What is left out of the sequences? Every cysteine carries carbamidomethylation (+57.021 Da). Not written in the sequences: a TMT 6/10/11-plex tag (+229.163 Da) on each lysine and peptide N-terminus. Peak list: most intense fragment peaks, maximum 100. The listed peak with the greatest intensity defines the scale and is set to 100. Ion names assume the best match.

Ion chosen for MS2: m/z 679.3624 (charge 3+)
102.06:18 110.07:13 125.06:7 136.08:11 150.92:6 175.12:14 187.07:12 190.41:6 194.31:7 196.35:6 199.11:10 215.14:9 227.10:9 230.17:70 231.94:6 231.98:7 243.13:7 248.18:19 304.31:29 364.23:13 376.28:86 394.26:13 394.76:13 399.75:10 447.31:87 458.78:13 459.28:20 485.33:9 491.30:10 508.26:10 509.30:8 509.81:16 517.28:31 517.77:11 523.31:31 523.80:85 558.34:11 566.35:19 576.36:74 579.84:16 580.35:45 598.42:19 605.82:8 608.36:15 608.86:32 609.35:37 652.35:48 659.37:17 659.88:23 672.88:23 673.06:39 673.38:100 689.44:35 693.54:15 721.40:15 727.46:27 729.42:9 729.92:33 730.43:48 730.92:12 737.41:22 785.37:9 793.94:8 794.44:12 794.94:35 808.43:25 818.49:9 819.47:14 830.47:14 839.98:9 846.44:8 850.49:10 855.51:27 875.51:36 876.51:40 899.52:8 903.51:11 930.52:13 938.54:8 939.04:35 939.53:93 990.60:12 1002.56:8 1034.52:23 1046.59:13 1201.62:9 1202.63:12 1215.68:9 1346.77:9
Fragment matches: y1+ = 376.28, whole tag = 230.17, b7+ = 855.51, b5+ = 727.46, y5+ = 808.43, y7+ = 1034.52, b4+ = 598.42, Imm-E = 102.06, y4+ = 721.40, y7++ = 517.77, y2+ = 491.30, b3+ = 485.33, b8+ = 1002.56
Sequence: AALLEAGM[+15.9949]PESTEDK
Posterior probability: 90%
Molecular formula: C81[13C]8H148N18[15N]2O31S
Explained intensity: 17%
Bonds covered: 9 of 14
From protein: (E3-independent) E2 ubiquitin-conjugating enzyme (Ube2o, A0A8I6A0W6)
Taxon: Rattus norvegicus
Order not fixed by the main ion series: A1-L3, A6-G7, P9-E10, T12-E13

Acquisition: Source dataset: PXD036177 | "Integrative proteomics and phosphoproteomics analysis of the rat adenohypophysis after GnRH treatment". The sample was prepared from Rattus norvegicus. Conditions of this sample: material: adenohypophysis; multiplexed conditions: negative control and GnRH (gonadorelin) treated. Proteins were proteolysed with trypsin. MS instrument: Q Exactive HF | fragmentation: HCD.